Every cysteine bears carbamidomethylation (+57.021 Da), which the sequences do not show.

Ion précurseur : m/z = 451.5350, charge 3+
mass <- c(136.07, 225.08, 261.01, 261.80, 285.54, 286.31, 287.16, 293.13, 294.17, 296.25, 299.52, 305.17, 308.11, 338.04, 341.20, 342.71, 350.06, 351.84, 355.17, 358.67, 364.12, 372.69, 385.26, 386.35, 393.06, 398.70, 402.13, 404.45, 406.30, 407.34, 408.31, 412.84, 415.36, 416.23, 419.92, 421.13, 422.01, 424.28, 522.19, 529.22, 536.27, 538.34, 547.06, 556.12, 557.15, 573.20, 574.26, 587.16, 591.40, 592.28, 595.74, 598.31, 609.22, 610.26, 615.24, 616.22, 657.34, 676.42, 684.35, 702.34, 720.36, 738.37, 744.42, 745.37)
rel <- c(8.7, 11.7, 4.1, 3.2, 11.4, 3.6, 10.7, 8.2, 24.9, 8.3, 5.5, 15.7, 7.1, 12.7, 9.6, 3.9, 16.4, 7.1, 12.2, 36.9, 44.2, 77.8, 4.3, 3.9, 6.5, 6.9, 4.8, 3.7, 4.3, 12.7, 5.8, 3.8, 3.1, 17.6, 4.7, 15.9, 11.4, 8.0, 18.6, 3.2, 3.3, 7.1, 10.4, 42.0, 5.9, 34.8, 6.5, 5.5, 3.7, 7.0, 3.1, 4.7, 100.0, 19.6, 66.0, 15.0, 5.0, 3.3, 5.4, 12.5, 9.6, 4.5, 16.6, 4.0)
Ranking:
1) SHLNYESTCNK - firm, 99%
Molecular formula: C55H85N17O21S
Calculated mass: 1351.5827 Da
Cleavages seen: 7 of 10
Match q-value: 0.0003
Species: Mesomycoplasma hyopneumoniae
Residues whose order the peaks leave open: S1-H2, N4-Y5, N10-K11
Assigned peaks: 609.22 = y5 | 372.69 = b6++ | 615.24 = b5 | 364.12 = b6-H2O++ or b6-NH3++ | 610.26 = y5 isotope | 522.19 = y4 | 416.23 = b7++ | 744.42 = b6 | 421.13 = y3 | 305.17 = y5++ | 616.22 = b5 isotope | 338.04 = b3 | 407.34 = b7-H2O++ | 225.08 = b2 | 547.06 = b9++ | 136.07 = Y immonium | 296.25 = y5-H2O++ | 308.11 = b5++ | 738.37 = y6 | 745.37 = b6 isotope

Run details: Species listed for the study: Mesomycoplasma hyopneumoniae 232 and Mycoplasma feriruminatoris. Conditions of this sample: strain: 232; material: cells; medium: Hayflick medium without glucose with 0.5% sodium pyruvate; time: 48 h growth. enzyme=trypsin. The measurements used LTQ Orbitrap Velos as the mass spectrometer and CID for fragmentation. Fragment tolerance: 0.5 m/z.